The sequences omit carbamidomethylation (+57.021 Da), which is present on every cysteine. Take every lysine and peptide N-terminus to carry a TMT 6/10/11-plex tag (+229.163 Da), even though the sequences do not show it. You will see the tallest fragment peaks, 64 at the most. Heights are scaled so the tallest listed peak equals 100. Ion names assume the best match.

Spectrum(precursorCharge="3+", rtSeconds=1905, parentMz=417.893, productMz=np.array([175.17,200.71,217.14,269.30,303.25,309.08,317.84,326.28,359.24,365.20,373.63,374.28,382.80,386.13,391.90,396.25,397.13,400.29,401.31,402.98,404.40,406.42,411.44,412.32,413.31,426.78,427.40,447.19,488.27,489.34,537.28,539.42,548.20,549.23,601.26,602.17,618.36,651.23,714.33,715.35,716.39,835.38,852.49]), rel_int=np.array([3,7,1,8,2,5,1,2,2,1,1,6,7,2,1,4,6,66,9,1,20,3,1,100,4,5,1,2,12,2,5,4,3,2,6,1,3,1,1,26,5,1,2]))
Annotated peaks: 175.17 y1, 303.25 y2, 400.29 y3, 200.71 y3++, 537.28 y4, 269.30 y4++, 326.28 y5++, 382.80 y6++, 359.24 b1, 488.27 b2, 601.26 b3, 715.35 b4, 852.49 b5, 426.78 b5++, 539.42 b7++, 412.32 parent-H2O+++, 401.31 y3 13C, 489.34 b2 13C, 602.17 b3 13C, 716.39 b4 13C
Proposed peptides:
1. EELNHPQR (confident, 99%)
Bonds covered: 7 of 7; Taxon: Paratrimastix pyriformis; Measured neutral mass: 1250.657 Da; Order not shown by the fragments: none

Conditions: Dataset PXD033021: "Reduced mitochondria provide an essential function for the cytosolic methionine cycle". The sample is from Paratrimastix pyriformis. Recorded for this sample: material: cells; tmt channels: differential centrifugation subcellular fractions (LOPIT). The digestion used trypsin. Spectra were recorded on Orbitrap Fusion using CID fragmentation. Fragments were measured at unit resolution, so match them within 0.5 m/z.